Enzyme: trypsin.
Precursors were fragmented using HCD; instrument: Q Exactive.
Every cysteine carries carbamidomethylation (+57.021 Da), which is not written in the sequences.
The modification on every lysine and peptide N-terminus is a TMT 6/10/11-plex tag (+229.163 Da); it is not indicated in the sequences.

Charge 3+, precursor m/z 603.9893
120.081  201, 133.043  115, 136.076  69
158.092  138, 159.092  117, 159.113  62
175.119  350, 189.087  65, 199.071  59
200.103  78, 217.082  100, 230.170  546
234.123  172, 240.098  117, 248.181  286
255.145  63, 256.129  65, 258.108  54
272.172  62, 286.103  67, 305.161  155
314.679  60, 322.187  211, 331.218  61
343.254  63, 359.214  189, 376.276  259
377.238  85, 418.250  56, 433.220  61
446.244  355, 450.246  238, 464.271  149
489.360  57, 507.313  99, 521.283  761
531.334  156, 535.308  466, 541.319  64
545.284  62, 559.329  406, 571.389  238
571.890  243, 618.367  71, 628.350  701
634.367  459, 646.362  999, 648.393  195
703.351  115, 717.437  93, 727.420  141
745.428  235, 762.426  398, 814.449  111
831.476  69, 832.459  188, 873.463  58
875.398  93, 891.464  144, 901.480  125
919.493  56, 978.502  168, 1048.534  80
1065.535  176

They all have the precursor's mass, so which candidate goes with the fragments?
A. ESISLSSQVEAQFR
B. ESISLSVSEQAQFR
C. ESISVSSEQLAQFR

Candidate C. Totals of matched b and y ions: 8 for A, 9 for B and 17 for C.

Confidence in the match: 99%
Peak annotations: 175.119 is y1, 322.187 is y2, 450.246 is y3, 521.283 is y4, 634.367 is y5, 762.426 is y6, 891.464 is y7, 978.502 is y8, 1065.535 is y9, 359.214 is b1, 446.244 is b2, 559.329 is b3, 646.362 is b4, 745.428 is b5, 832.459 is b6, 919.493 is b7, 1048.534 is b8, 158.092 is y1-NH3, 305.161 is y2-NH3, 433.220 is y3-NH3, 873.463 is y7-H2O, 541.319 is b3-H2O, 628.350 is b4-H2O, 727.420 is b5-H2O, 814.449 is b6-H2O, 901.480 is b7-H2O, 331.218 is a1, 418.250 is a2, 531.334 is a3, 618.367 is a4, 717.437 is a5, 189.087 is int(SE-CO), 199.071 is int(SE-H2O), 200.103 is int(AQ), 217.082 is int(SE), 240.098 is int(EQ-H2O), 258.108 is int(EQ), 120.081 is immonium F, 230.170 is intact tag
Probably co-isolated: FSAICQGDGTWSPR [z=3] - 272.172 is y2, 464.271 is b2, 535.308 is b3, 545.284 is y4, 648.393 is b4, 703.351 is y6, 875.398 is y8